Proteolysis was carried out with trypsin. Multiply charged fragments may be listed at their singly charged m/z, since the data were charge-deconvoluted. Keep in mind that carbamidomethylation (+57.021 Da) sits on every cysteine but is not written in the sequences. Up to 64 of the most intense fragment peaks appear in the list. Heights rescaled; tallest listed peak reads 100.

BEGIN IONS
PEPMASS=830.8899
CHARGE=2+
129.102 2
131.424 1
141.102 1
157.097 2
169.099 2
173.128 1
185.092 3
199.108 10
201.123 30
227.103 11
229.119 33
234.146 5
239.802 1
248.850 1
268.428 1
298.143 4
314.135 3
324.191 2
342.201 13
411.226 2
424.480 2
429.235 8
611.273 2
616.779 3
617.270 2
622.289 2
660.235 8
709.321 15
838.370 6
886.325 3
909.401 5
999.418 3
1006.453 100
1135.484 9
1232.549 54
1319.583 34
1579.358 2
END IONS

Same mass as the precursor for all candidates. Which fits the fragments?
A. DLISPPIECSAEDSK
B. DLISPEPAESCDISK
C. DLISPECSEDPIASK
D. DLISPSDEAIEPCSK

The answer is B. Per candidate, the matched b and y ions number 8 for A, 12 for B, 9 for C and 8 for D.

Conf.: 99%
Marked peaks:
  129.102 y(1)-H2O
  141.102 internal PA-CO
  157.097 internal SP-CO
  169.099 internal PA
  185.092 internal SP
  199.108 internal PE-CO
  201.123 a(2)
  227.103 internal PE
  229.119 b(2)
  234.146 y(2)
  298.143 internal EPA
  314.135 internal SPE
  324.191 b(3)-H2O
  342.201 b(3)
  411.226 b(4)-H2O
  429.235 b(4)
  611.273 internal PEPAES
  616.779 y(11) 2+
  622.289 y(5)
  660.235 internal PAESCD
  709.321 y(6)
  838.370 y(7)
  909.401 y(8)
  1006.453 y(9)
  1232.549 y(11)
  1319.583 y(12)